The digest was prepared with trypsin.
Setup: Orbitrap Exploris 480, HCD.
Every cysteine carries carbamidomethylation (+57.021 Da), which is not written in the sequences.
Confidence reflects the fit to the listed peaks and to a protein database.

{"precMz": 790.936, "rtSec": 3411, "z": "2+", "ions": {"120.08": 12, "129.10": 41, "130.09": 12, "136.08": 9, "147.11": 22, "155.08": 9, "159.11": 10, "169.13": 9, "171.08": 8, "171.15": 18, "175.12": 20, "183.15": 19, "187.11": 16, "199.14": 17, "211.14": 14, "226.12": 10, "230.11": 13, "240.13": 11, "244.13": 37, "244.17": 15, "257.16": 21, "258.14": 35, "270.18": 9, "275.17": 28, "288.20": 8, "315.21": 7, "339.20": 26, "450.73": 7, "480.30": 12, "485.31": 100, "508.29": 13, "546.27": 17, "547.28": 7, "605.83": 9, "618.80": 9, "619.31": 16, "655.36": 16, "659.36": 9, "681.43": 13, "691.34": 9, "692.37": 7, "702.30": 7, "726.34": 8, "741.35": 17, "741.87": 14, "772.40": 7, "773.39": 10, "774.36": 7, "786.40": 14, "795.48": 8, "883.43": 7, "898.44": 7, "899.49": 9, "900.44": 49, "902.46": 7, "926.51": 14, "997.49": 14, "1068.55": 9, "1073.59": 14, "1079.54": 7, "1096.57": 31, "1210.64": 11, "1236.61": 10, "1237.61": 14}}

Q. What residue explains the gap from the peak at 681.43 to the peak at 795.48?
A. The separation is 114.05, consistent with asparagine (N) at residue mass 114.04.

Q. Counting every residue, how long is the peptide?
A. A total of 14 residues.

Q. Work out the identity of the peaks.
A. y1 147.11, y2 275.17, y4 485.31, y6 681.43, y7 795.48, y8 926.51, y9 1073.59, y10 1210.64, y10^2 605.83, b2 199.14, b3 270.18, b5 508.29, b6 655.36, b7 786.40, b8 900.44, b8^2 450.73, b9 997.49, b10 1096.57, y1-H2O 129.10, y1-NH3 130.09, y2-H2O 257.16, y2-NH3 258.14, b10-NH3 1079.54, a2 171.15, a5 480.30, int(PI-CO) 183.15, int(PI) 211.14, int(PIQ) 339.20, imm F 120.08

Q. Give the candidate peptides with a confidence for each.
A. VVATHFMNPVPIQK (confidence 0.99)

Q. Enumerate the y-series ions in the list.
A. y1, y2, y4, y6, y7, y8, y9 and y10.